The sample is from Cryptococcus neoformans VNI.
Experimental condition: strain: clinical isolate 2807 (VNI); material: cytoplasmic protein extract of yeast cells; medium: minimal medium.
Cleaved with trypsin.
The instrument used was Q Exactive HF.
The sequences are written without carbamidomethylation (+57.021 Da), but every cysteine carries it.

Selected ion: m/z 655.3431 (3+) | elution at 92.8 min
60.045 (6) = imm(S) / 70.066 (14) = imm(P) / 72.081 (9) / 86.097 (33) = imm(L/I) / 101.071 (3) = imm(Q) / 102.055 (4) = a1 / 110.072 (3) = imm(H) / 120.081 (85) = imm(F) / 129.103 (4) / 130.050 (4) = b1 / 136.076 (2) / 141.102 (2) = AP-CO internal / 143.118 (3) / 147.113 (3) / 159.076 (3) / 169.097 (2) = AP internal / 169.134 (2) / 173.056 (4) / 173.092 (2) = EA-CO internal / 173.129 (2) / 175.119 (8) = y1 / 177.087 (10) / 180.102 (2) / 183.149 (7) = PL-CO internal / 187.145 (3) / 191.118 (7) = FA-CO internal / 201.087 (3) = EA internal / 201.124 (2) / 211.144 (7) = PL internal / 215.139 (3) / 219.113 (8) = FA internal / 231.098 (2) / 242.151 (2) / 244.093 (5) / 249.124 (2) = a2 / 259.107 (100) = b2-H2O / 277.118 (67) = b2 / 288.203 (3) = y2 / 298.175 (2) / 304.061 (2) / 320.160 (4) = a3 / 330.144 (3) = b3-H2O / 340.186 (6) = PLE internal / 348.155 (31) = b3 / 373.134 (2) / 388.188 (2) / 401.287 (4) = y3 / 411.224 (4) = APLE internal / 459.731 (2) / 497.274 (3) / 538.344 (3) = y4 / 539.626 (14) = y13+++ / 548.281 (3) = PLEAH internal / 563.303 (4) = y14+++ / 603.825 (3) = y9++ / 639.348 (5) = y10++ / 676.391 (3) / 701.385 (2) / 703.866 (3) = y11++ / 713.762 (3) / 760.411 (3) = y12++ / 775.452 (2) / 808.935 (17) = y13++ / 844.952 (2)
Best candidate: (+42.01)-SFAPLEAHQQFQHILR (very strong)
Modified residues: acetylation on the N-terminus; Elemental formula: C90H134N26O24; Explained intensity: 84%; Backbone bonds with an ion: 11 of 15; Protein: Small subunit ribosomal protein S18 (CNAG_04883, J9VXH5); Taxon: Cryptococcus neoformans; Neutral mass: 1963.007 Da; Order taken from the database: H8-Q12